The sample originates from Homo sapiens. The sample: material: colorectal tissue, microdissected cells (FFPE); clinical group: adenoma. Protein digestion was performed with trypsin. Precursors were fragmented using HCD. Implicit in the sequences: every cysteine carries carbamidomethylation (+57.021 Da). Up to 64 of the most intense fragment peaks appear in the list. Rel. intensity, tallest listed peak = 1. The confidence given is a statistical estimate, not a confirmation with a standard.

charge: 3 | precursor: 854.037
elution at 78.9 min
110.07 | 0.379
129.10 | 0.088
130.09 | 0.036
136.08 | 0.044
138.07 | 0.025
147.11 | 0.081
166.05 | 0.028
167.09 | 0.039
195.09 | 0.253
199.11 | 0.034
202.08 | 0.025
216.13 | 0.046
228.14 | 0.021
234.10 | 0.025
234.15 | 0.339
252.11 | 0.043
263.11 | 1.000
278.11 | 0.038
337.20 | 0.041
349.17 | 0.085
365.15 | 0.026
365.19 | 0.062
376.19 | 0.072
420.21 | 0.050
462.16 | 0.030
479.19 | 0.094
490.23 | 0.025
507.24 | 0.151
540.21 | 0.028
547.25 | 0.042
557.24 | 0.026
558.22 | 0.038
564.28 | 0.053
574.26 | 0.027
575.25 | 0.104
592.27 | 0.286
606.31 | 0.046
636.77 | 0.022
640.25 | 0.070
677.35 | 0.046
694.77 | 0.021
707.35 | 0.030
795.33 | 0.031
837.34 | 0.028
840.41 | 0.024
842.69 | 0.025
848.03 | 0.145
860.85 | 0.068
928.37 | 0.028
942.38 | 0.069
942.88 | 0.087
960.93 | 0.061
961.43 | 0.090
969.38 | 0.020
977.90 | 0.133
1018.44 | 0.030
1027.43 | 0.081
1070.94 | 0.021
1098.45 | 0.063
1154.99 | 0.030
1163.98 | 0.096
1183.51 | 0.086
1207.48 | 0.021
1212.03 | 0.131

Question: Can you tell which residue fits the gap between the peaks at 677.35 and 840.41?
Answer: The step is 163.06; tyrosine (Y) has residue mass 163.06 and matches it.

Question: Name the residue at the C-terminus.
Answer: Lysine (K)

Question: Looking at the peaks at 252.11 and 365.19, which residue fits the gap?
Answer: The separation is 113.08, consistent with leucine or isoleucine (L/I) at residue mass 113.08.

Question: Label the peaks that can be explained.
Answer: 110.07 -> immonium H, 129.10 -> y1-H2O, 130.09 -> y1-NH3, 136.08 -> immonium Y, 147.11 -> y1, 167.09 -> a2, 195.09 -> b2, 216.13 -> y2-H2O, 228.14 -> internal GGI, 234.10 -> b3-H2O, 234.15 -> y2, 252.11 -> b3, 337.20 -> a4, 349.17 -> y3, 365.19 -> b4, 420.21 -> y4, 507.24 -> y5, 606.31 -> y6, 636.77 -> b11++, 640.25 -> b6, 677.35 -> y7, 795.33 -> b14++, 840.41 -> y8, 848.03 -> precursor-H2O+++, 860.85 -> b15++, 942.38 -> b16++, 942.88 -> b16++ 13C, 960.93 -> y17++, 961.43 -> y17++ 13C, 969.38 -> b17-NH3++, 977.90 -> b17++, 1018.44 -> y18++, 1027.43 -> b18++, 1070.94 -> b19++, 1098.45 -> y19++, 1154.99 -> y20++, 1163.98 -> b21++, 1183.51 -> y21++, 1212.03 -> y22++

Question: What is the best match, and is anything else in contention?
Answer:
1. HGGICDCQTSRDTTMYAVSADSK: 0.99

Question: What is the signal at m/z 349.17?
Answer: Identity of m/z 349.17: y3 - the last 3 residues (DSK), charge 1+.

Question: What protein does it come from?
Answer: Mitochondrial-processing peptidase subunit alpha (PMPCA, Q10713), residues 136 to 158.

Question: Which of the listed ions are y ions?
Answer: y1, y2, y3, y4, y5, y6, y7, y8, y17, y18, y19, y20, y21 and y22.